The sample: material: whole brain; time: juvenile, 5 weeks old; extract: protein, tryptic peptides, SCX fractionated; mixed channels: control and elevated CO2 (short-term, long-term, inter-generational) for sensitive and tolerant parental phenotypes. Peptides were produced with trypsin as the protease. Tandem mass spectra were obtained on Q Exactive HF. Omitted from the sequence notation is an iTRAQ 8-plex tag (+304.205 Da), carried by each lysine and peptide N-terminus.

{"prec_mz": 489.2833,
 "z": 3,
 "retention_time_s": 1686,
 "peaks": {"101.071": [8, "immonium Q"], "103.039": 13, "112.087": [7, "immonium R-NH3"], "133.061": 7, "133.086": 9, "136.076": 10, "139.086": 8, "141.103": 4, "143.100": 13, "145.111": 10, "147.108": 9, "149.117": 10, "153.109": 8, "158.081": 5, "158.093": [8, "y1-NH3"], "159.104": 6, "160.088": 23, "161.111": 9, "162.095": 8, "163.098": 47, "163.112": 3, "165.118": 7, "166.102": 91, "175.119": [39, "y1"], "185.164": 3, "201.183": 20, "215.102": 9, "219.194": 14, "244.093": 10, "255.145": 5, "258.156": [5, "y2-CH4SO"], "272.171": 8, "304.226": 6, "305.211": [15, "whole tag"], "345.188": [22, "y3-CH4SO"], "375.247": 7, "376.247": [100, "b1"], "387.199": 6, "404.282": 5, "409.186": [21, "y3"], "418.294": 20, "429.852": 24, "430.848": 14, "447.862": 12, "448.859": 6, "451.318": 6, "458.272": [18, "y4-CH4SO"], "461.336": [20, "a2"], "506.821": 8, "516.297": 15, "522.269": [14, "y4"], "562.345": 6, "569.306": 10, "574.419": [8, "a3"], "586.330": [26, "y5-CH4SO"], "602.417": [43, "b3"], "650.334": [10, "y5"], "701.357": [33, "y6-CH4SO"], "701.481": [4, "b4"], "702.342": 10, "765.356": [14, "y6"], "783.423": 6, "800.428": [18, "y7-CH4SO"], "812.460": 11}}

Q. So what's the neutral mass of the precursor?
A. In daltons, 1464.828, from (m/z − 1.00728) × 3.

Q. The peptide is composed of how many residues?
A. It contains 10 residues.

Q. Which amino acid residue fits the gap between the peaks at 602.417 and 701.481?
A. A gap of 99.064 fits valine (V), residue mass 99.068.

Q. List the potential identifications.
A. ALIVDQLSM(ox)R - 99%

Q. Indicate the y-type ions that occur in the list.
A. y1, y3, y4, y5 and y6.